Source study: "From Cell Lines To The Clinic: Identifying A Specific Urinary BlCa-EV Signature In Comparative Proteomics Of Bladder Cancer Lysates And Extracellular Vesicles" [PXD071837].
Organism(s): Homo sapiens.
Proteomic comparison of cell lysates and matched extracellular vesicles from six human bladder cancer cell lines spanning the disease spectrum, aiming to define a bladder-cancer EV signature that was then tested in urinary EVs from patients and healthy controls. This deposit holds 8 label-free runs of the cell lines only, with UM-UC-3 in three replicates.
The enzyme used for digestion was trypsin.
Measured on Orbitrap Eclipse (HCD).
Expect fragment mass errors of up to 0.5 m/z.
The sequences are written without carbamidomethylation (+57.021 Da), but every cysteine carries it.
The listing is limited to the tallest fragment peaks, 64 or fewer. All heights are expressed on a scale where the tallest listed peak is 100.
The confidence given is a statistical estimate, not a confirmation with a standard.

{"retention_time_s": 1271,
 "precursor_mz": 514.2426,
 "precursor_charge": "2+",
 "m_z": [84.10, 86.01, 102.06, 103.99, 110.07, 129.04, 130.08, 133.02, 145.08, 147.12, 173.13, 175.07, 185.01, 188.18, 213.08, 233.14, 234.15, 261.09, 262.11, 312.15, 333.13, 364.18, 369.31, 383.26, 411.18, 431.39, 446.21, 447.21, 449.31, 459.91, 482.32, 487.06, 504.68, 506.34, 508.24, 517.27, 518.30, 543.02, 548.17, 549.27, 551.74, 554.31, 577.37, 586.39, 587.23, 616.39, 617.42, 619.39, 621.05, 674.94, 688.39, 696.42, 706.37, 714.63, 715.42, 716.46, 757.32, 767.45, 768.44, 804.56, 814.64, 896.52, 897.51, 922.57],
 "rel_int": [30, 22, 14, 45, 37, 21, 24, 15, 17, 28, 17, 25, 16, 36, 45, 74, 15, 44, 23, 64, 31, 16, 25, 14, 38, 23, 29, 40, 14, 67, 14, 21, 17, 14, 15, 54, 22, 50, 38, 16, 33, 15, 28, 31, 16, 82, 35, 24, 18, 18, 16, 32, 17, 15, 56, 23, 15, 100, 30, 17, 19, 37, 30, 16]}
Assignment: MEASYLADK, 99%
Elemental formula: C44H70N10O16S
Theoretical neutral mass: 1026.4692 Da
Intensity explained: 23%
Protein match: GRIP and coiled-coil domain-containing protein 1 (GCC1, Q96CN9)
Measured neutral mass: 1026.471 Da
Order not shown by the fragments: S4-Y5, A7-D8
Fragment matches:
m/z 147.12: y1+
m/z 333.13: y3+
m/z 446.21: y4+
m/z 696.42: y6+
m/z 767.45: y7+
m/z 896.52: y8+
m/z 261.09: b2+
m/z 233.14: a2+
m/z 554.31: a5+
m/z 86.01: imm(L/I)
m/z 768.44: y7+ isotope